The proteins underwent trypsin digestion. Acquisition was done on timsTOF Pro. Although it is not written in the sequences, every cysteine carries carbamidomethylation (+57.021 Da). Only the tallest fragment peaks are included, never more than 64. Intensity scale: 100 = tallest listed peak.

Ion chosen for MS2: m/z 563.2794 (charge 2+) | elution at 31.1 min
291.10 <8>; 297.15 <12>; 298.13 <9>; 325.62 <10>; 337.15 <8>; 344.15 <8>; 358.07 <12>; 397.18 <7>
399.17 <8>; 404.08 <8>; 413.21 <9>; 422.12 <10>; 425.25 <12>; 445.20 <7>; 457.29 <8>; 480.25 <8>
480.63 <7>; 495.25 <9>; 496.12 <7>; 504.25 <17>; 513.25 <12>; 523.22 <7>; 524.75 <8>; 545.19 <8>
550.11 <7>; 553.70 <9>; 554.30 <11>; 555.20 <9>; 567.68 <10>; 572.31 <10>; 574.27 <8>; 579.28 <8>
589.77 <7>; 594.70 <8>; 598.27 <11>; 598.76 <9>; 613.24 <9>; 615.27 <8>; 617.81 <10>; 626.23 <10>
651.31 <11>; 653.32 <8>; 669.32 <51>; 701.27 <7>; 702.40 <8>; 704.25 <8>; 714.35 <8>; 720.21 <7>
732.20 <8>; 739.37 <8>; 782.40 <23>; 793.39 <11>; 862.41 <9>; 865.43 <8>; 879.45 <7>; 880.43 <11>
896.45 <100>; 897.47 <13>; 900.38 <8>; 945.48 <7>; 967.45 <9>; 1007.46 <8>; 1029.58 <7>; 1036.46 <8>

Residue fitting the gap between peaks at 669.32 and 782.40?
For a gap of 113.08, the match is leucine or isoleucine (L/I), with residue mass 113.08.

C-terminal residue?
Arginine, R.

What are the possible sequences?
- TQNIDELHR (0.99)

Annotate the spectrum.
344.15 b3; 425.25 y3; 504.25 y8-NH3(2+); 554.30 y4; 651.31 y5-H2O; 669.32 y5; 782.40 y6; 896.45 y7; 1007.46 y8-NH3